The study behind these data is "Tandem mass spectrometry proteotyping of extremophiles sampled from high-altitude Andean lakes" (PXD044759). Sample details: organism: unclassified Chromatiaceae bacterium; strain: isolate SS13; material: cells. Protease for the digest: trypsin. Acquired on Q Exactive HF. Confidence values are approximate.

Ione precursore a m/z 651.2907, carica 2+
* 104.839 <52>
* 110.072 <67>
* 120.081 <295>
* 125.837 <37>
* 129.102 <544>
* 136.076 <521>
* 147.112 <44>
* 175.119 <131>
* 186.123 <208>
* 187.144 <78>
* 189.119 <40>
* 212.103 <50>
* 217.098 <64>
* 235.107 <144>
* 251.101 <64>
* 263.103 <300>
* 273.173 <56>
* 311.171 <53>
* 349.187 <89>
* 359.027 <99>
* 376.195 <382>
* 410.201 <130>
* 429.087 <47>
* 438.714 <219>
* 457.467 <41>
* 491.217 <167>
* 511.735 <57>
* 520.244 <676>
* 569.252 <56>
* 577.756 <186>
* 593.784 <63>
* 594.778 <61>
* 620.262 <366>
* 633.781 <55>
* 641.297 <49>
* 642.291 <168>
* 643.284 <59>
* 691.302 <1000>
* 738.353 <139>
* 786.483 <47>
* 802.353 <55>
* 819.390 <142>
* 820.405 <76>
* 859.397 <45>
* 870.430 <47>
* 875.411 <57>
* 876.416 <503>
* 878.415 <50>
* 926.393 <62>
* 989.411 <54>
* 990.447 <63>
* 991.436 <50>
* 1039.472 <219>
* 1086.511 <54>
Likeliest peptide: FDYGKADSENR
Match probability: 0.98
Modifications: none
Precursor mass error: -1.2 ppm
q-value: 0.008
Order not fixed by the main ion series: D7-N10
Peak annotations: 120.081 = immonium F, 136.076 = immonium Y, 175.119 = y1, 186.123 = internal GK, 235.107 = a2, 263.103 = b2, 349.187 = internal YGK, 410.201 = y7^2+, 438.714 = y8^2+, 511.735 = y9-NH3^2+, 520.244 = y9^2+, 577.756 = y10^2+, 620.262 = y5, 642.291 = prec-H2O^2+, 691.302 = y6, 819.390 = y7, 859.397 = y8-NH3, 876.416 = y8, 1039.472 = y9